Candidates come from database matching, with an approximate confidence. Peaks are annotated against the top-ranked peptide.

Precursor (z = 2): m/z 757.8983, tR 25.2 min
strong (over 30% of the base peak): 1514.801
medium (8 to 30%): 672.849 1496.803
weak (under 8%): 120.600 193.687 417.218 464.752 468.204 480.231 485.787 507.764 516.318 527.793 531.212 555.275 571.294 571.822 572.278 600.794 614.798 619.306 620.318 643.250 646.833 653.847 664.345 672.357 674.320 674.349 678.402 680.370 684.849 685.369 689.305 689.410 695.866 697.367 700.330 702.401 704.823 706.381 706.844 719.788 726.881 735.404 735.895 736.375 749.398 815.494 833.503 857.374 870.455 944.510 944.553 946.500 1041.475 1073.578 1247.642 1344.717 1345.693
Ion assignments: y4 = 516.32; y6 = 702.40; y7 = 815.49; y8 = 944.51; y9 = 1073.58; y11 = 1247.64; y12 = 1344.72; y12 2+ = 672.85; b6 = 700.33; b12 2+ = 684.85; y6-NH3 = 685.37; y10-NH3 2+ = 572.28; y12-NH3 2+ = 664.35; b11-NH3 2+ = 619.31; prec-NH3 2+ = 749.40; prec = 1514.80
First choice: [Carbamidomethyl]-IPSSEEIADRVNK 40%
Precursor neutral mass: 1513.782 Da

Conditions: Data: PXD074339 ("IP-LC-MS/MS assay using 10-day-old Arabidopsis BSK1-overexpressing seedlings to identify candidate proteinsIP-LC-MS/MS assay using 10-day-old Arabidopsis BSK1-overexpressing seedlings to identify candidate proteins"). Organism of origin: Arabidopsis thaliana. The study seeks proteins that interact with the kinase BSK1 in Arabidopsis. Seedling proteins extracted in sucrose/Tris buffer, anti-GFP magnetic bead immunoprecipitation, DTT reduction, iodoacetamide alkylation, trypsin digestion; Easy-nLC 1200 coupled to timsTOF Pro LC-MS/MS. The proteins had been digested by trypsin. Spectra were acquired by CID fragmentation; the instrument was timsTOF Pro.